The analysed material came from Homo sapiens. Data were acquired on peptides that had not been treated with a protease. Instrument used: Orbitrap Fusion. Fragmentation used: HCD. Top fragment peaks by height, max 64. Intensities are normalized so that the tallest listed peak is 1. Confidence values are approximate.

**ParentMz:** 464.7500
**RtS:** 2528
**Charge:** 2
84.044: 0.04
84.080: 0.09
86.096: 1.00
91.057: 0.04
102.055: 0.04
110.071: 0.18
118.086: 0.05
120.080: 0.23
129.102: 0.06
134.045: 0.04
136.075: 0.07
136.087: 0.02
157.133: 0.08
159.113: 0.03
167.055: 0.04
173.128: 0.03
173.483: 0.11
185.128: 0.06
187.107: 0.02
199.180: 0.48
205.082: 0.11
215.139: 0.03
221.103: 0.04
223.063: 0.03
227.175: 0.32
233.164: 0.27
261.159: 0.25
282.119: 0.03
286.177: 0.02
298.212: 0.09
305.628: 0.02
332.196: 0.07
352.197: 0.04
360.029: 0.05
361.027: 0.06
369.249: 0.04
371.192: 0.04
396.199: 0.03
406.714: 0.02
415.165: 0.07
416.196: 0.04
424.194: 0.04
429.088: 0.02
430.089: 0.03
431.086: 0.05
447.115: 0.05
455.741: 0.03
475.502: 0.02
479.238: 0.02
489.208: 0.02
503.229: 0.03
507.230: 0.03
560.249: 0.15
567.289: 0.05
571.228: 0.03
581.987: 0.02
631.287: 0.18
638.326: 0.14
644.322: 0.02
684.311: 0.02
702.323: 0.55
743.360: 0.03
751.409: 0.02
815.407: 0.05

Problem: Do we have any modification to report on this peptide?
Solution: Yes, it bears oxidation on M8.

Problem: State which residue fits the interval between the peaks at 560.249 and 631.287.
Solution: Peak-to-peak difference 71.038; matches alanine (A), residue mass 71.037.

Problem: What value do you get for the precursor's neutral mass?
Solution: Evaluating 2 × (m/z − 1.00728) gives 927.485 Da.

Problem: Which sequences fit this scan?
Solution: LLAAGSHM[Oxidation]L
Chance of being right: 0.99

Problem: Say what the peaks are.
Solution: immonium L/I = 86.096, immonium H = 110.071, internal-LA-CO = 157.133, internal-LA = 185.128, a2+ = 199.180, y2-CH4SO+ = 215.139, b2+ = 227.175, internal-GSH = 282.119, b3+ = 298.212, y3-CH4SO+ = 352.197, b4+ = 369.249, y3+ = 416.196, precursor-H2O++ = 455.741, y4+ = 503.229, y5+ = 560.249, y6-CH4SO+ = 567.289, y6+ = 631.287, y7-CH4SO+ = 638.326, y7-H2O+ = 684.311, y7+ = 702.323, y8-CH4SO+ = 751.409, y8+ = 815.407

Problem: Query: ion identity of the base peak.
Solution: Peak m/z 86.096 -> immonium L/I: the immonium ion of leucine or isoleucine.

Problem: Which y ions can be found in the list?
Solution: y3, y4, y5, y6, y7 and y8.